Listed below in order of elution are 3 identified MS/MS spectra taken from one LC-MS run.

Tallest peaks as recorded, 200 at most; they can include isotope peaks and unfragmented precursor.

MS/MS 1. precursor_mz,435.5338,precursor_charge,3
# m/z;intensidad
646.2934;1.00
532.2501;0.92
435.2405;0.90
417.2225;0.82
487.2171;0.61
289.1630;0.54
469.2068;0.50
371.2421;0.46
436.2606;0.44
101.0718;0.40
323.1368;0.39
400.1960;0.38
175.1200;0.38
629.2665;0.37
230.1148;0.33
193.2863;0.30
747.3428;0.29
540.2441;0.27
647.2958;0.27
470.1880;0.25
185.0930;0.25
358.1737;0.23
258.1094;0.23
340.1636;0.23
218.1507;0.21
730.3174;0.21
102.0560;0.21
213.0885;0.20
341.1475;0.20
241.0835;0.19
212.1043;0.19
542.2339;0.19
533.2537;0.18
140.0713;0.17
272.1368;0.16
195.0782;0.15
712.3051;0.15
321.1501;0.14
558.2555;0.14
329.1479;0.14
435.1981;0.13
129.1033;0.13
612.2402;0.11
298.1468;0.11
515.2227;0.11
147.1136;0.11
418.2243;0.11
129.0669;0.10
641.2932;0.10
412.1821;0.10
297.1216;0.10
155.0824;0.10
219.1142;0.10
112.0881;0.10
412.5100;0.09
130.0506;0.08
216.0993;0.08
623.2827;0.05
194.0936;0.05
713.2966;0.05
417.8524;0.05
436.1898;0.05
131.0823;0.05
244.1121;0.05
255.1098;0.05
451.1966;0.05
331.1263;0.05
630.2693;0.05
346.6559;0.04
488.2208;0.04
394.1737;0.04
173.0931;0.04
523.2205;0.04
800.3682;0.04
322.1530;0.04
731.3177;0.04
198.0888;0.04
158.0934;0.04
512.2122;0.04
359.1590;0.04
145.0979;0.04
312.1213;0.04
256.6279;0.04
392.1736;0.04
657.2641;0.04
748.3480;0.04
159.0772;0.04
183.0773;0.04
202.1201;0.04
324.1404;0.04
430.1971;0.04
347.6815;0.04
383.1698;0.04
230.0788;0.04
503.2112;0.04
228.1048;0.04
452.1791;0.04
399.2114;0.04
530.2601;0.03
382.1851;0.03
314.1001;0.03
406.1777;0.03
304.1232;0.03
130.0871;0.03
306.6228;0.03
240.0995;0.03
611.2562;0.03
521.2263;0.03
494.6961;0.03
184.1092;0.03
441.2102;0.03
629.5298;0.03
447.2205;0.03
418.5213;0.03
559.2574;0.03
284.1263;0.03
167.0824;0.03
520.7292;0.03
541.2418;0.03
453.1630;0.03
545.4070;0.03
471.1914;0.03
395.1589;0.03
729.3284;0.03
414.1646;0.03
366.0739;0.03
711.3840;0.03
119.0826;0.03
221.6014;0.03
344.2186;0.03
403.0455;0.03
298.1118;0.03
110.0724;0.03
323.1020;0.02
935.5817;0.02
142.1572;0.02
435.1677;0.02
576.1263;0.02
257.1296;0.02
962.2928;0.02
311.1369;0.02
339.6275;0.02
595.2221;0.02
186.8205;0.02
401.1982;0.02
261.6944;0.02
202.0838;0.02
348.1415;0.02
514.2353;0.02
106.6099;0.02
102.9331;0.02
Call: QTQEATNDQNR
Posterior probability: 99%
Identified fragments: 646.2934 -> y(5), 532.2501 -> y(4), 417.2225 -> y(3), 487.2171 -> b(4), 289.1630 -> y(2), 469.2068 -> b(4)-H2O, 101.0718 -> a(1), 400.1960 -> y(3)-NH3, 175.1200 -> y(1), 629.2665 -> y(5)-NH3, 230.1148 -> b(2), 747.3428 -> y(6), 540.2441 -> b(5)-H2O, 647.2958 -> y(5) iso1, 470.1880 -> b(4)-NH3, 358.1737 -> b(3), 258.1094 -> int QE, 340.1636 -> b(3)-H2O, 730.3174 -> y(6)-NH3, 102.0560 -> imm(E), 213.0885 -> b(2)-NH3, 341.1475 -> b(3)-NH3, 212.1043 -> b(2)-H2O, 533.2537 -> y(4) iso1, 272.1368 -> y(2)-NH3, 558.2555 -> b(5), 329.1479 -> int QEA, 515.2227 -> y(4)-NH3, 418.2243 -> y(3) iso1, 641.2932 -> b(6)-H2O, 155.0824 -> int AT-H2O, 112.0881 -> imm(R-NH3), 216.0993 -> int TN, 331.1263 -> int TND, 630.2693 -> y(5)-NH3 iso1, 488.2208 -> b(4) iso1, 173.0931 -> int AT, 800.3682 -> y(7)-H2O, 731.3177 -> y(6)-NH3 iso1, 198.0888 -> int TN-H2O, 158.0934 -> y(1)-NH3, 359.1590 -> int TQE, 145.0979 -> int AT-CO, 748.3480 -> y(6) iso1, 202.1201 -> a(2), 430.1971 -> int TQEA, 230.0788 -> int ND, 399.2114 -> y(3)-H2O, 530.2601 -> a(5), 240.0995 -> int QE-H2O, 559.2574 -> b(5) iso1, 471.1914 -> b(4)-NH3 iso1, 729.3284 -> y(6)-H2O, 311.1369 -> int QEA-H2O, 401.1982 -> y(3)-NH3 iso1, 202.0838 -> int ND-CO, 514.2353 -> y(4)-H2O

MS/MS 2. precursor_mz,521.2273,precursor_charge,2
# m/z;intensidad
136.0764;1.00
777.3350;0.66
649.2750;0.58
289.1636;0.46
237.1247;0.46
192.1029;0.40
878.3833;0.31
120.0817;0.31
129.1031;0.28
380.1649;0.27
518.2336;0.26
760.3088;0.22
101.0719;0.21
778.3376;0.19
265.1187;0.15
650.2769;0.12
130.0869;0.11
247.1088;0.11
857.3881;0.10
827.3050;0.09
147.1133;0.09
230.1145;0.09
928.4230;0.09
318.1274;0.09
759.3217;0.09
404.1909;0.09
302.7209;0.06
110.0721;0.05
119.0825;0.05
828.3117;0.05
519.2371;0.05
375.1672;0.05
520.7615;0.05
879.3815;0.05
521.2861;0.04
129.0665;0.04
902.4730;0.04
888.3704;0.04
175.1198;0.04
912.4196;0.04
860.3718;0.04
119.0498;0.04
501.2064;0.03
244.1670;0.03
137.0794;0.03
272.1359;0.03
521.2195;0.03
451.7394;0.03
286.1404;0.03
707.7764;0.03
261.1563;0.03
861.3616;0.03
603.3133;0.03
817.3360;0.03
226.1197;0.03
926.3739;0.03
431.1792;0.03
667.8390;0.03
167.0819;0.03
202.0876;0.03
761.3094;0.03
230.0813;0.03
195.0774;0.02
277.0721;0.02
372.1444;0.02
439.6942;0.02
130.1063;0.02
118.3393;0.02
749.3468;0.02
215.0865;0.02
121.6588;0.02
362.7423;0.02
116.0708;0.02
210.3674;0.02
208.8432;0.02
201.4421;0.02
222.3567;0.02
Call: YTQMNDNR
Posterior probability: 99%
Identified fragments: 136.0764 -> imm(Y), 777.3350 -> y(6), 649.2750 -> y(5), 289.1636 -> y(2), 237.1247 -> a(2), 878.3833 -> y(7), 380.1649 -> y(6)-H2O++, 518.2336 -> y(4), 760.3088 -> y(6)-NH3, 101.0719 -> imm(Q), 778.3376 -> y(6) iso1, 265.1187 -> b(2), 650.2769 -> y(5) iso1, 247.1088 -> b(2)-H2O, 230.1145 -> int TQ, 759.3217 -> y(6)-H2O, 404.1909 -> y(3), 519.2371 -> y(4) iso1, 375.1672 -> b(3)-H2O, 879.3815 -> y(7) iso1, 175.1198 -> y(1), 860.3718 -> y(7)-H2O, 501.2064 -> y(4)-NH3, 137.0794 -> imm(Y) iso1, 272.1359 -> y(2)-NH3, 861.3616 -> y(7)-NH3, 431.1792 -> y(7)-NH3++, 761.3094 -> y(6)-NH3 iso1, 439.6942 -> y(7)++

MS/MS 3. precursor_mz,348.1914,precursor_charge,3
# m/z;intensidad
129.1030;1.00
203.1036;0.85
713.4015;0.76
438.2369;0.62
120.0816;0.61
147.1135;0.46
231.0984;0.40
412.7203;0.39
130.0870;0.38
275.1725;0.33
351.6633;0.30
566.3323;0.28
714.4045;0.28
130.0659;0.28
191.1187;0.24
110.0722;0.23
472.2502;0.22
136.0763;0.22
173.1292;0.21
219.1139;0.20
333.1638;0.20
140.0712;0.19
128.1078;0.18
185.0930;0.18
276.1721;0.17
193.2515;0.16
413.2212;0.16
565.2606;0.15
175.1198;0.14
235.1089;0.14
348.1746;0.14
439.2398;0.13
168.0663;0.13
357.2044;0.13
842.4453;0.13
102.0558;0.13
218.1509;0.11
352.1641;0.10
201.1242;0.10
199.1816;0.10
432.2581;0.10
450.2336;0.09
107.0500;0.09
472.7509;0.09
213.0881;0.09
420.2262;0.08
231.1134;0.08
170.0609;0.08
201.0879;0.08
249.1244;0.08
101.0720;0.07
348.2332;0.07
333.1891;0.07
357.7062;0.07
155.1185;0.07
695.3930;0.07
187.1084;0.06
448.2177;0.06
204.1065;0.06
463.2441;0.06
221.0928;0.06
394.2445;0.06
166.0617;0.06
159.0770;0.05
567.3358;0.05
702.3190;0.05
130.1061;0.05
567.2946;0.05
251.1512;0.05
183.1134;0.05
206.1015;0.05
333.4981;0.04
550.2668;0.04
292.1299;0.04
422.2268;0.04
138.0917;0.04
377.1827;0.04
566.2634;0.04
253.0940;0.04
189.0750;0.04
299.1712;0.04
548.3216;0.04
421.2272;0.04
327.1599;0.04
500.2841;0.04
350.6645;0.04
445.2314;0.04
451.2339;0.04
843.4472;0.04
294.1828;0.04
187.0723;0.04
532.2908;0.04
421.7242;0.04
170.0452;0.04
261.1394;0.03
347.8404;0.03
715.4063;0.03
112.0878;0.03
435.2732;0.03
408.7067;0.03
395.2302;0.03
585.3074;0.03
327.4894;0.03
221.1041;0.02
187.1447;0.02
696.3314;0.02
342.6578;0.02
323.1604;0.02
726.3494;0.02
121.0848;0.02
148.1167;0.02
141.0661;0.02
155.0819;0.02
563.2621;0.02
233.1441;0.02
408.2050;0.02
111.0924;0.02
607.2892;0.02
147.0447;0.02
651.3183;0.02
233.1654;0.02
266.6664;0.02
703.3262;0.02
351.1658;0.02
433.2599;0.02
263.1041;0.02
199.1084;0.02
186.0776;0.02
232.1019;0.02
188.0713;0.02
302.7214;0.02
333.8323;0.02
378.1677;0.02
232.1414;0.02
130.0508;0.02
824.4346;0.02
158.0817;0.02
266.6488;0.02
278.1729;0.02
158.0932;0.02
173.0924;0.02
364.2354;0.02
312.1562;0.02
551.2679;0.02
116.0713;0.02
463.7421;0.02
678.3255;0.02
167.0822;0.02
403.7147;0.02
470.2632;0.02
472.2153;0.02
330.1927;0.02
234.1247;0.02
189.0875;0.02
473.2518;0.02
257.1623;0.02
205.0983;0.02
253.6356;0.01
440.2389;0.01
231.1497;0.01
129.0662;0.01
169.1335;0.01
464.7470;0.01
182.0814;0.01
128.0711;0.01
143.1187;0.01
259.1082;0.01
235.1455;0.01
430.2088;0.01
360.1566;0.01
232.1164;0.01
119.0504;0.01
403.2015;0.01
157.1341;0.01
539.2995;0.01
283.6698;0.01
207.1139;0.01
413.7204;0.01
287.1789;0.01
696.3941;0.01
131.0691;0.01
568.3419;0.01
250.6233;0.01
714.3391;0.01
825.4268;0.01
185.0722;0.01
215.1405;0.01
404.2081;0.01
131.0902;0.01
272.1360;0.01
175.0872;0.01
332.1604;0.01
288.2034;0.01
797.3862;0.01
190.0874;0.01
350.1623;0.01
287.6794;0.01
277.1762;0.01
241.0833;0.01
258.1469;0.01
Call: VTEFKYGAK
Posterior probability: 99%
Identified fragments: 129.1030 -> y(1)-H2O, 713.4015 -> y(6), 438.2369 -> y(4), 120.0816 -> imm(F), 147.1135 -> y(1), 412.7203 -> y(7)-H2O++, 130.0870 -> y(1)-NH3, 275.1725 -> y(3), 566.3323 -> y(5), 714.4045 -> y(6) iso1, 472.2502 -> y(8)++, 136.0763 -> imm(Y), 173.1292 -> a(2), 413.2212 -> y(7)-H2O++ iso1, 439.2398 -> y(4) iso1, 357.2044 -> y(6)++, 842.4453 -> y(7), 102.0558 -> imm(E), 218.1509 -> y(2), 201.1242 -> b(2), 472.7509 -> y(8)++ iso1, 420.2262 -> y(4)-H2O, 357.7062 -> y(6)++ iso1, 463.2441 -> y(8)-H2O++, 567.3358 -> y(5) iso1, 183.1134 -> b(2)-H2O, 292.1299 -> int YGA, 138.0917 -> y(3)++, 421.2272 -> y(4)-H2O iso1, 843.4472 -> y(7) iso1, 715.4063 -> y(6) iso2, 121.0848 -> imm(F) iso1, 148.1167 -> y(1) iso1, 378.1677 -> int TEF, 824.4346 -> y(7)-H2O, 312.1562 -> b(3)-H2O, 463.7421 -> y(8)-H2O++ iso1, 473.2518 -> y(8)++ iso2, 257.1623 -> y(3)-H2O, 440.2389 -> y(4) iso2, 360.1566 -> int TEF-H2O, 283.6698 -> y(5)++, 413.7204 -> y(7)-H2O++ iso2, 568.3419 -> y(5) iso2, 131.0902 -> y(1)-NH3 iso1, 258.1469 -> y(3)-NH3

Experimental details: Species of origin: Homo sapiens. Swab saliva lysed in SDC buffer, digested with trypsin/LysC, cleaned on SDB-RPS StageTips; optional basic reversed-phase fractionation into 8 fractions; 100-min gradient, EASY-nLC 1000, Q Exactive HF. Recorded for this sample: material: saliva; clinical group: healthy. Peptides were produced with trypsin as the protease. Fragmentation method: HCD.